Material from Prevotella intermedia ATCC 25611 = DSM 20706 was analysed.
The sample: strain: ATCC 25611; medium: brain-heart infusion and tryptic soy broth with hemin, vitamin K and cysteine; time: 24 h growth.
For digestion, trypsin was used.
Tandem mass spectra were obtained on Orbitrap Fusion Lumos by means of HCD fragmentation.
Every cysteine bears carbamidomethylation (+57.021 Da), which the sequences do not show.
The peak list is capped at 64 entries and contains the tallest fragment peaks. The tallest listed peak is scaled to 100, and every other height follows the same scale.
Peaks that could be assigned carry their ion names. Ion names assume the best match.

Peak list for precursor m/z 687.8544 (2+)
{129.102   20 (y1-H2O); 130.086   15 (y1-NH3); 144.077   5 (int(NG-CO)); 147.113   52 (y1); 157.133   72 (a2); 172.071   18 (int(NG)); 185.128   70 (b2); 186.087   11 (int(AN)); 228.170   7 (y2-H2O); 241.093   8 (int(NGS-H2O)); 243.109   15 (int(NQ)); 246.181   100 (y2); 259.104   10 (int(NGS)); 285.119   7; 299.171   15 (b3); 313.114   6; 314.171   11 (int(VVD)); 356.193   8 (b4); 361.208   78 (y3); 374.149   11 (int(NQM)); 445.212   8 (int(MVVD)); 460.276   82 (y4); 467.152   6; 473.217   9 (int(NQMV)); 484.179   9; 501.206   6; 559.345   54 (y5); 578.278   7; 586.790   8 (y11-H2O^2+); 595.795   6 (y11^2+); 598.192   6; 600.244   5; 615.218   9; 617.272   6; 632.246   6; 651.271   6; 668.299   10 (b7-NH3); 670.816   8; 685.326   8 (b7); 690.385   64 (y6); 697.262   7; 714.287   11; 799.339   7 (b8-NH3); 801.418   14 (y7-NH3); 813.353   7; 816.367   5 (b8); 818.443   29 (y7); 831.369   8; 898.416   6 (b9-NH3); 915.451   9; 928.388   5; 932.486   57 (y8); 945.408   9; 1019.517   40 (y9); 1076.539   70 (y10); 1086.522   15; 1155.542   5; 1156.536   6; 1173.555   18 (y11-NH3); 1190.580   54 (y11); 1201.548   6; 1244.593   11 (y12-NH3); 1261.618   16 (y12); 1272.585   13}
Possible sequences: {"LANGSNQMVVDVK": 0.99}
PTMs: none
Formula: C57H99N17O20S
Precursor error: -2.2 ppm
Backbone bonds with an ion: 12 of 12
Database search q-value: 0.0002
Residues the ladder does not order: none